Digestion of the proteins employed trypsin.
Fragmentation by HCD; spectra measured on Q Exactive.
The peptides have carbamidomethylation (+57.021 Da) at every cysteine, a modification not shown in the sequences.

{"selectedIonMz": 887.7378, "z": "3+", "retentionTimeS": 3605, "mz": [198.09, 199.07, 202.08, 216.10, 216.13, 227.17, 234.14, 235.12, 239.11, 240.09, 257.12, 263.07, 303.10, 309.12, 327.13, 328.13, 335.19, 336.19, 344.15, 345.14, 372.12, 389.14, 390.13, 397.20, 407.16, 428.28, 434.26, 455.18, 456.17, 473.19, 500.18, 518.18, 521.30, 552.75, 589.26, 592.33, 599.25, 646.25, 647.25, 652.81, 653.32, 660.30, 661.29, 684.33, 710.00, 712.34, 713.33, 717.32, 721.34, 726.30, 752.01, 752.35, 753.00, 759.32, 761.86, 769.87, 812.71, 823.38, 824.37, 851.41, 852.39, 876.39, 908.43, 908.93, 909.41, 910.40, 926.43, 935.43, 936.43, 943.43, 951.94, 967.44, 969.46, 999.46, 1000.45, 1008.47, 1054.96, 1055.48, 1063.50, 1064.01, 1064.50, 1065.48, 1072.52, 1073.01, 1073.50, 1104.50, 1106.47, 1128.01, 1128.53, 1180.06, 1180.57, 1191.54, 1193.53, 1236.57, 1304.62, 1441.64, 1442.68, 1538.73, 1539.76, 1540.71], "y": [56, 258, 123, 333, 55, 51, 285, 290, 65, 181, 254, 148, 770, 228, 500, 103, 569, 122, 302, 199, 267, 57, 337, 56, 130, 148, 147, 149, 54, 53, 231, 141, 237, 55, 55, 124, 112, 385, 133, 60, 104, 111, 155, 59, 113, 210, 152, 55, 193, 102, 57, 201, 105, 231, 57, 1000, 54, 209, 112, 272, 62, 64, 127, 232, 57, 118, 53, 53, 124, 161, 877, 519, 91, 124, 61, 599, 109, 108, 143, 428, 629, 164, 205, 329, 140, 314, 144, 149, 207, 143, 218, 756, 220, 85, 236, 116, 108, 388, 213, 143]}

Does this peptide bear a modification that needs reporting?
Modified: yes (acetylation on the N-terminus).

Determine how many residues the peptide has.
Residue count: 24.

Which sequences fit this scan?
[+42.0106]-MESQQLSNYPHISHGSACASVTSK
Certainty: 99%

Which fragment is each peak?
234.14 is y2 +SK; 335.19 is y3 +T; 434.26 is y4 +V; 521.30 is y5 +S; 592.33 is y6 +A; 752.35 is y7 +C; 823.38 is y8 +A; 967.44 is y10 +GS; 1104.50 is y11 +H; 552.75 is y11^2+; 1191.54 is y12 +S; 1304.62 is y13 +I; 652.81 is y13^2+; 721.34 is y14^2+ +H; 1538.73 is y15 +P; 769.87 is y15^2+; 851.41 is y16^2+ +Y; 908.43 is y17^2+ +N; 951.94 is y18^2+ +S; 1008.47 is y19^2+ +L; 1072.52 is y20^2+ +Q; 1180.06 is y22^2+ +SQ; 303.10 is b2 +[+42.0106]-ME; 390.13 is b3 +S; 518.18 is b4 +Q; 646.25 is b5 +Q; 759.32 is b6 +L; 876.39 is b15^2+; 216.13 is y2-H2O; 712.34 is y14-H2O^2+; 943.43 is y18-NH3^2+; 999.46 is y19-H2O^2+; 1063.50 is y20-H2O^2+; 1064.01 is y20-NH3^2+; 1128.01 is y21-NH3^2+; 372.12 is b3-H2O; 500.18 is b4-H2O; 198.09 is int. SQ-H2O; 202.08 is int. SN; 216.10 is int. SQ; 235.12 is int. PH; 257.12 is int. QQ; 327.13 is int. ESQ-H2O; 344.15 is int. SQQ; 345.14 is int. ESQ; 908.93 is y17^2+ M+1; 1064.50 is y20-NH3^2+ M+1

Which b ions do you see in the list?
b2, b3, b4, b5, b6 and b15.

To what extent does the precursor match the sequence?
The error is -1.6 ppm, given a calculated m/z of 887.7392.

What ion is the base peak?
The ion observed at m/z 769.87 is y15^2+. It represents the last 15 residues (PHISHGSACASVTSK), charge 2+.